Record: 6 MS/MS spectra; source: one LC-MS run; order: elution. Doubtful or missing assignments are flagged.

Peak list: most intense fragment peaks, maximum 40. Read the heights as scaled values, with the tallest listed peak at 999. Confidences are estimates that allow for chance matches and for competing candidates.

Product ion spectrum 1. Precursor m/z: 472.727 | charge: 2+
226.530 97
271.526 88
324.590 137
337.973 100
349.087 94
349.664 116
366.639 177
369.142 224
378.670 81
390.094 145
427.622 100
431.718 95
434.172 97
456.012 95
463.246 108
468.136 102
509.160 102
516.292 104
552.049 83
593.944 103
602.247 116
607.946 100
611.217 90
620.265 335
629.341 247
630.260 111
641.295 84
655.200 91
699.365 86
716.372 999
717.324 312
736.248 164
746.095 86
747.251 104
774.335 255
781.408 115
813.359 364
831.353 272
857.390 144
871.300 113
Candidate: NNSNATAPR
Match probability: 0.90
Monoisotopic mass: 943.4472 Da
Backbone bonds with an ion: 3 of 8
Organism: Flavobacterium johnsoniae
Measured neutral mass: 943.439 Da
Fragment annotation: 629.341 y6, 716.372 y7, 602.247 b6

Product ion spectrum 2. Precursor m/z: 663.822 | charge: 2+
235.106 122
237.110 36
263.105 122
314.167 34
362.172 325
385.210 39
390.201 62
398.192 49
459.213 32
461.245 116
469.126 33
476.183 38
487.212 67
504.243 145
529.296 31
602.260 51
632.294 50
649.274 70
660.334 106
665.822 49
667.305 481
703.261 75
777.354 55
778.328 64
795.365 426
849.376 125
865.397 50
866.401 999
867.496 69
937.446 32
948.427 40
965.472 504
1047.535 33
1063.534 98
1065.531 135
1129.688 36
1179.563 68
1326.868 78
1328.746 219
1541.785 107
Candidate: FDVVAQYNNEK
Match probability: 0.99
Monoisotopic mass: 1325.6252 Da
Backbone bonds with an ion: 8 of 10
Organism: Flavobacterium johnsoniae
Measured neutral mass: 1325.629 Da
Fragment annotation: 390.201 y3, 504.243 y4, 667.305 y5, 795.365 y6, 398.192 y6^2, 866.401 y7, 965.472 y8, 1179.563 y10, 263.105 b2, 362.172 b3, 461.245 b4, 660.334 b6, 937.446 b8, 487.212 y4-17, 777.354 y6-18, 778.328 y6-17, 849.376 y7-17, 235.106 a2, 385.210 internal DVVA

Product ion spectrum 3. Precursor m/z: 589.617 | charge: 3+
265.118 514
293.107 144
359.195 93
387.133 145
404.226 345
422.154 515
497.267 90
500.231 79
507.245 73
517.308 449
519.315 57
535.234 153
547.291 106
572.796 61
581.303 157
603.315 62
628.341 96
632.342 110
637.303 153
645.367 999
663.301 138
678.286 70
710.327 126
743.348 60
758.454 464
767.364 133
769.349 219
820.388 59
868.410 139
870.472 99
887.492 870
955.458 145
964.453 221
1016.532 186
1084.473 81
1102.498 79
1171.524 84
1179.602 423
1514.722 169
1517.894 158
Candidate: AYLFTSESVSEGHPDK
Match probability: 0.90
Monoisotopic mass: 1765.8159 Da
Backbone bonds with an ion: 7 of 15
Organism: Flavobacterium johnsoniae
Measured neutral mass: 1765.829 Da
Fragment annotation: 359.195 y3, 769.349 y7, 868.410 y8, 955.458 y9, 1084.473 y10, 1171.524 y11, 710.327 y13^2, 1514.722 y14-18
Probable second peptide in the scan: YEELQITAGR/2 at m/z 590.30, with 404.226 y4, 422.154 b3, 517.308 y5, 645.367 y6, 663.301 b5, 758.454 y7, 887.492 y8, 1016.532 y9

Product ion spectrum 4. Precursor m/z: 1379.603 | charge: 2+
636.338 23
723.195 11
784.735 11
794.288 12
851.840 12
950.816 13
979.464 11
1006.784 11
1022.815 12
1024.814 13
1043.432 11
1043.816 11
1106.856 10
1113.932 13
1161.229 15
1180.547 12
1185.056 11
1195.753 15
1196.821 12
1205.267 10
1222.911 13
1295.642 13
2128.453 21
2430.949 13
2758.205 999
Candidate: AEDGSYYETTNYAIAESQEPGSTFK
Match probability: 0.60
Measured neutral mass: 2757.191 Da
Fragment annotation: 636.338 y6, 1180.547 y11, 2758.205 precursor

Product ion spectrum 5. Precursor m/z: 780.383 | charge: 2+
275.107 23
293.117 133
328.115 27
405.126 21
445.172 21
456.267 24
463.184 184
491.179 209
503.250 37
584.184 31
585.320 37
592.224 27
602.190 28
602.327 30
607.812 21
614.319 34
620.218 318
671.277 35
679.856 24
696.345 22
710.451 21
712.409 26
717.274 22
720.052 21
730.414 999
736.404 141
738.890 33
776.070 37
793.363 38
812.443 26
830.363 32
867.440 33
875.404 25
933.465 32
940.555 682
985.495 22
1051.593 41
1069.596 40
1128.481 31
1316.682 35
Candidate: (pyro)-QSEYEPIPPFIEK
Match probability: 0.90
Monoisotopic mass: 1558.7555 Da
Backbone bonds with an ion: 5 of 12
Organism: Flavobacterium johnsoniae
Measured neutral mass: 1558.751 Da
Fragment annotation: 730.414 y6, 940.555 y8, 1069.596 y9, 328.115 b3, 491.179 b4, 620.218 b5, 717.274 b6, 830.363 b7, 712.409 y6-18, 1051.593 y9-18, 463.184 a4, 592.224 a5, 503.250 internal YEPI

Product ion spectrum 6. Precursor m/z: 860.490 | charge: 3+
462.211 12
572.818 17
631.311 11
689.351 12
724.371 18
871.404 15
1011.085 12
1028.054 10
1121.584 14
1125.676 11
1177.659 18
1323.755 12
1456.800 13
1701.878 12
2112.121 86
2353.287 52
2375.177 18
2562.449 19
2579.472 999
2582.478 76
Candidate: IIIKGEENLLQAIKVEVEGNELK
Match probability: 0.90
Monoisotopic mass: 2578.4582 Da
Backbone bonds with an ion: 6 of 22
Organism: Flavobacterium johnsoniae
Measured neutral mass: 2578.448 Da
Fragment annotation: 689.351 y6, 572.818 y10^2, 1456.800 y13, 1028.054 y18^2, 2112.121 y19, 2353.287 y21, 2579.472 precursor

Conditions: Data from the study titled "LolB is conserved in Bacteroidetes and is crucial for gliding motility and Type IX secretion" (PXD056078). Material from Flavobacterium johnsoniae was analysed. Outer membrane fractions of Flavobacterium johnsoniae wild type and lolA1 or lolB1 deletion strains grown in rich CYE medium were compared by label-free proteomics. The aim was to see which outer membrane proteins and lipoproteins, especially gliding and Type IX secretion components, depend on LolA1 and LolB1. Cleavage enzyme: trypsin. Note that the instrument was timsTOF Pro.